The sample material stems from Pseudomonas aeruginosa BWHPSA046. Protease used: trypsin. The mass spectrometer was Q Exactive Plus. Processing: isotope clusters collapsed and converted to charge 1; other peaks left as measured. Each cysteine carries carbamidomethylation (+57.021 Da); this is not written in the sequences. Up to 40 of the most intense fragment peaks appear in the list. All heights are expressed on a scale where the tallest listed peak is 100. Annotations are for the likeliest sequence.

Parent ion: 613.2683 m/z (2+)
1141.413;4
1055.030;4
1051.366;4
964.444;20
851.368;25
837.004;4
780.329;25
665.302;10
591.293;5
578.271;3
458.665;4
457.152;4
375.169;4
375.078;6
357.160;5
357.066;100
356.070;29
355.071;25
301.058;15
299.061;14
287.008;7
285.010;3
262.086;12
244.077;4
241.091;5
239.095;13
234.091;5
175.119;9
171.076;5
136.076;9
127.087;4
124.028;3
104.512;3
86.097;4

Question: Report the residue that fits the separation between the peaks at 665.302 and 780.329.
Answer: The gap equals 115.027 and corresponds to aspartate (D), which has a residue mass of 115.027.

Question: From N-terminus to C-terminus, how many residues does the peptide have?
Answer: A total of 11 residues.

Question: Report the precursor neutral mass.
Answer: Subtract 1.00728 from the m/z and multiply the result by 2: 1224.522 Da.

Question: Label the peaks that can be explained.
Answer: 851.37 -> y8+, 780.33 -> y7+, 964.44 -> y9+, 262.09 -> b2+, 665.30 -> y6+, 175.12 -> y1+, 234.09 -> a2+, 357.16 -> b3-H2O+, 244.08 -> b2-H2O+, 375.17 -> b3+, 86.10 -> immonium L/I, 578.27 -> y5+

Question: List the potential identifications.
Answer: CTLADSACATR
P(correct): 0.99

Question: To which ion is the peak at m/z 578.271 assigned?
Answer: m/z 578.271, ion y5+, the last 5 residues (ACATR), charge 1+.